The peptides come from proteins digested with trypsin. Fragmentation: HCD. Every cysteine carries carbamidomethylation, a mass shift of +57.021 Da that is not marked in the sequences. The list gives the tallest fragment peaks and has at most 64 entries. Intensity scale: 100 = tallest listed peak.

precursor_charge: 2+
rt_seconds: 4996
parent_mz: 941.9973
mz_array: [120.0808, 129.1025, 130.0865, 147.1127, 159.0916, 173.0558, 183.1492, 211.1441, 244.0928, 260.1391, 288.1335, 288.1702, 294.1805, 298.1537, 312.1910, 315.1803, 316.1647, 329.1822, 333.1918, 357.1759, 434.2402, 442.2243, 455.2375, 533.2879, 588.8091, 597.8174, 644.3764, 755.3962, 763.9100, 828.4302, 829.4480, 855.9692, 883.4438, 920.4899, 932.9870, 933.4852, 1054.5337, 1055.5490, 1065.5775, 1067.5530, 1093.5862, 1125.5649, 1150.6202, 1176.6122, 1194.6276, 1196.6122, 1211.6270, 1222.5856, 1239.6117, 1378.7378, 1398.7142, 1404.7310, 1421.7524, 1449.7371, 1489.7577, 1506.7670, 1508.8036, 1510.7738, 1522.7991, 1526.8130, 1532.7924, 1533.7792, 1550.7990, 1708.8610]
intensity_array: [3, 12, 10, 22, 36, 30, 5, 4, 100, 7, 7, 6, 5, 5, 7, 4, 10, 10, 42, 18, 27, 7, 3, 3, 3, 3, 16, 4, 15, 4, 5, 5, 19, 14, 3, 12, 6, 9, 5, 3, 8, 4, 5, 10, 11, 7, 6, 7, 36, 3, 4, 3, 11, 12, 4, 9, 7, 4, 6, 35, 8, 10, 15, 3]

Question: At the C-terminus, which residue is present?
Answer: Lysine (K)

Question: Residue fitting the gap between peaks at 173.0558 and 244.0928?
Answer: The match is alanine (A): gap 71.0370, residue mass 71.0371.

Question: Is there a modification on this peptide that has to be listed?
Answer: Yes, this peptide has carbamylation on the N-terminus.

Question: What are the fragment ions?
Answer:
| m/z | ion |
|---|---|
| 147.1127 | y1 +K |
| 333.1918 | y2 +W |
| 434.2402 | y3 +T |
| 644.3764 | y5 +PL |
| 829.4480 | y7 +AN |
| 1055.5490 | y9 +PE |
| 1526.8130 | y13 |
| 763.9100 | y13(2+) |
| 855.9692 | y15(2+) +AL |
| 173.0558 | b1 +[Carbamyl]-E |
| 244.0928 | b2 +A |
| 357.1759 | b3 +L |
| 828.4302 | b7 |
| 1054.5337 | b9 +PE |
| 1125.5649 | b10 +A |
| 1239.6117 | b11 +N |
| 1449.7371 | b13 +PL |
| 1550.7990 | b14 +T |
| 129.1025 | y1-H2O |
| 130.0865 | y1-NH3 |
| 315.1803 | y2-H2O |
| 316.1647 | y2-NH3 |
| 1194.6276 | y10-NH3 |
| 597.8174 | y10-NH3(2+) |
| 1508.8036 | y13-H2O |
| 755.3962 | y13-NH3(2+) |
| 1222.5856 | b11-NH3 |
| 1532.7924 | b14-H2O |
| 1533.7792 | b14-NH3 |
| 329.1822 | a3 |
| 1421.7524 | a13 |
| 1522.7991 | a14 |
| 932.9870 | precursor-H2O(2+) |
| 933.4852 | precursor-NH3(2+) |
| 183.1492 | LP-CO internal |
| 211.1441 | LP internal |
| 260.1391 | TW-CO internal |
| 288.1335 | TW internal |
| 294.1805 | PLT-H2O internal |
| 312.1910 | PLT internal |
| 120.0808 | imm(F) |
| 159.0916 | imm(W) |

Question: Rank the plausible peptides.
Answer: [Carbamyl]-EALPAFRPEANPLTWK
P(correct): 0.99

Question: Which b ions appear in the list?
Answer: b1, b2, b3, b7, b9, b10, b11, b13 and b14.

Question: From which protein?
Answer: Alpha-aminoadipic semialdehyde synthase, mitochondrial (AASS, Q9UDR5), residues 746 to 761.